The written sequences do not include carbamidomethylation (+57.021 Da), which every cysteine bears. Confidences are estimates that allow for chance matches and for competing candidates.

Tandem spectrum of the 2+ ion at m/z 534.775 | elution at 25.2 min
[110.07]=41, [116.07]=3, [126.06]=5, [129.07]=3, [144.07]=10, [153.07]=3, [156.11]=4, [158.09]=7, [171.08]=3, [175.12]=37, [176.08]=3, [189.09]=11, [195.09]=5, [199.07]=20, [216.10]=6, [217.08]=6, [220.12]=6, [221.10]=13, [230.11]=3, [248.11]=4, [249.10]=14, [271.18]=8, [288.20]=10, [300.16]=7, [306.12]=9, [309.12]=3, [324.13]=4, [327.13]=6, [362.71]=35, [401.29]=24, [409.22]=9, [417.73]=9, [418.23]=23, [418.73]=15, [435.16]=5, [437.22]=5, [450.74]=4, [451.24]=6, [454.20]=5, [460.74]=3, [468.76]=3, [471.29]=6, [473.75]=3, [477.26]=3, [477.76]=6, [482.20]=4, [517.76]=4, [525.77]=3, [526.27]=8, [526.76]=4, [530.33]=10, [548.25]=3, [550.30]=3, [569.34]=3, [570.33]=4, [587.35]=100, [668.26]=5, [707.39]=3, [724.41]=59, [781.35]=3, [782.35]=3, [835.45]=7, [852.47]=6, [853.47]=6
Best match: DTQHGEILR
Assignment confidence: secure, 99%
Modified residues: none | Elemental formula: C44H73N15O16 | Theoretical neutral mass: 1067.5360 Da | Bonds covered: 8 of 8 | Protein: Scavenger receptor class A member 3 (SCARA3, Q6AZY7) | Protein's organism: Homo sapiens
Fragment assignments: 110.07 immonium H, 158.09 y1-NH3, 175.12 y1, 189.09 a2, 195.09 HG internal, 199.07 b2-H2O, 217.08 b2, 230.11 TQ internal, 271.18 y2-NH3, 288.20 y2, 300.16 GEI internal, 306.12 HGE-H2O internal, 324.13 HGE internal, 327.13 b3-H2O, 362.71 y6^2, 401.29 y3, 417.73 y7-H2O^2, 437.22 HGEI internal, 454.20 a4, 477.26 y8^2, 482.20 b4, 525.77 precursor-H2O^2, 530.33 y4, 569.34 y5-H2O, 570.33 y5-NH3, 587.35 y5, 668.26 b6, 707.39 y6-NH3, 724.41 y6, 781.35 b7, 835.45 y7-NH3, 852.47 y7, 853.47 y7 13C

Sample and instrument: The sample under study is from Homo sapiens. Fragmented by HCD.